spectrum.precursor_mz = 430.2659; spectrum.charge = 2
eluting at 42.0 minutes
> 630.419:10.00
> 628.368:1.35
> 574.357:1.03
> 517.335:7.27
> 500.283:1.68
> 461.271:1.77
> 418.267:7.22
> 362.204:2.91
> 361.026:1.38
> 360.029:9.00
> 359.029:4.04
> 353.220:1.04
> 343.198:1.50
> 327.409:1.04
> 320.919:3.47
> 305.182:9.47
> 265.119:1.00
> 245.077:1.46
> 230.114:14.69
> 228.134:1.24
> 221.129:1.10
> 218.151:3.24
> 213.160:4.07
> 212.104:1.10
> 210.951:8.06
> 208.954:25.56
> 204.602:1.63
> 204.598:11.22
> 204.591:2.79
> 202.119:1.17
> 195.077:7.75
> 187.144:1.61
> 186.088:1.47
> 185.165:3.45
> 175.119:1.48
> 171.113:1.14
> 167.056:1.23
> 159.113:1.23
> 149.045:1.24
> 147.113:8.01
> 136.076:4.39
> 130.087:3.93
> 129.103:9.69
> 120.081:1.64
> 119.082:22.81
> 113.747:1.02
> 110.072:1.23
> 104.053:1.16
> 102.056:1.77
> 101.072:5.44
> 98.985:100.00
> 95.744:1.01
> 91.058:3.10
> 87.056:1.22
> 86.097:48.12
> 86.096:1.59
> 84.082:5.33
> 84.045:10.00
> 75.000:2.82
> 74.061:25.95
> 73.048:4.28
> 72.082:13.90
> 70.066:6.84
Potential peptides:
1) TQLVLSAK - 0.99
Modified residues: none
Chemical formula: C38H70N10O12
Calculated monoisotopic mass: 858.5175 Da
Share of listed intensity explained: 31%
Bonds covered: 6 of 7
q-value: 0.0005
Order not shown by the fragments: T1-Q2
What each peak is:
ion	m/z
y1	147.113
y2	218.151
y3	305.182
y4	418.267
y5	517.335
y6	630.419
b2	230.114
b3	343.198
y1-H2O	129.103
y1-NH3	130.087
b2-H2O	212.104
a1	74.061
a2	202.119
immonium V	72.082
immonium Q-NH3	84.045
immonium K-NH3	84.082
immonium L/I	86.096
immonium Q	101.072

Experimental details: Protease: trypsin. The mass spectrometer used for acquisition was Q Exactive.